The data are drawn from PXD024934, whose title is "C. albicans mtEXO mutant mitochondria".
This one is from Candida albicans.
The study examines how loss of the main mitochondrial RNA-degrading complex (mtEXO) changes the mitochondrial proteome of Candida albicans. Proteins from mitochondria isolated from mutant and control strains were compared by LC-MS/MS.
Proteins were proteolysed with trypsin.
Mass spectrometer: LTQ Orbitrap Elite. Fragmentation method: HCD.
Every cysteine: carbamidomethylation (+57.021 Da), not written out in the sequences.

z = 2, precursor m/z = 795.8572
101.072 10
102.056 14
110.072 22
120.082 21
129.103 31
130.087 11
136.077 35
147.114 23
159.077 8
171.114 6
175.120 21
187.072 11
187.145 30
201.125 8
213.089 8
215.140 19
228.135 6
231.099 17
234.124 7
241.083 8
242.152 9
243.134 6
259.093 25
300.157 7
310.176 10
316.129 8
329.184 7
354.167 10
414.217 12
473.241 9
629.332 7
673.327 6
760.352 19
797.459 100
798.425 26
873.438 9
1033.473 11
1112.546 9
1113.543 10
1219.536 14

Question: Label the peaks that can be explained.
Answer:
- 102.06: a1
- 129.10: y1-H2O
- 130.09: y1-NH3
- 136.08: immonium Y
- 147.11: y1
- 231.10: a2
- 241.08: b2-H2O
- 259.09: b2
- 300.16: int(ELG)
- 310.18: y2
- 354.17: b3-H2O
- 473.24: y3
- 673.33: y5
- 760.35: y6
- 873.44: y7
- 1033.47: y8
- 1219.54: y10

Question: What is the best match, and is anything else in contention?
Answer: EELGECLSAEYYK, 99%